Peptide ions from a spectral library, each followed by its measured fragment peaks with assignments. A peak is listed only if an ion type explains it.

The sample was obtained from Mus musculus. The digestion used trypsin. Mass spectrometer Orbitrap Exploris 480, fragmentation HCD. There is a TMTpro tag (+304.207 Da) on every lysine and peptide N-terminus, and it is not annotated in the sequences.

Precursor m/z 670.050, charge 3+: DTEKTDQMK
926.508: 10000 (y5)
649.863: 6157 (b6 2+)
451.323: 5917 (y1)
420.244: 5642 (b1)
710.424: 5444 (y3)
305.216: 3791 (tag ion)
582.364: 3064 (y2)
713.895: 2192 (b7 2+)
825.451: 2069 (y4)
650.333: 1807 (b3)
693.397: 1714 (y3-NH3)
794.950: 1559 (y8 2+)
1298.713: 1397 (b6)
679.903: 1086 (y6 2+)
521.292: 932 (b2)
ID confidence: 99%

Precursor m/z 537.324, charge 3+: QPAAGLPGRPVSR
589.347: 10000 (y12 2+)
751.425: 8241 (y7-NH3)
433.276: 6842 (b1)
1160.662: 5375 (y12-NH3)
1177.687: 4655 (y12)
458.275: 4640 (y4)
175.120: 3747 (y1)
768.452: 2453 (y7)
384.730: 1973 (y7 2+)
376.217: 1752 (y7-NH3 2+)
921.533: 1720 (y9-NH3)
992.570: 1525 (y10-NH3)
297.158: 1498 (int. PAAG)
654.371: 1451 (y6-NH3)
601.367: 1398 (b3)
938.558: 1046 (y9)
1135.661: 987 (b9-NH3)
305.216: 904 (tag ion)
672.405: 896 (b4)
1063.610: 855 (y11-NH3)
405.281: 841 (a1)
240.136: 775 (int. PAA)
1009.596: 739 (y10)
580.341: 729 (y12-H2O 2+)
169.098: 716 (int. PA)
141.103: 712 (int. PA-CO)
505.301: 686 (y10 2+)
410.243: 681 (int. PAAGL)
842.512: 670 (b6)
ID confidence: 99%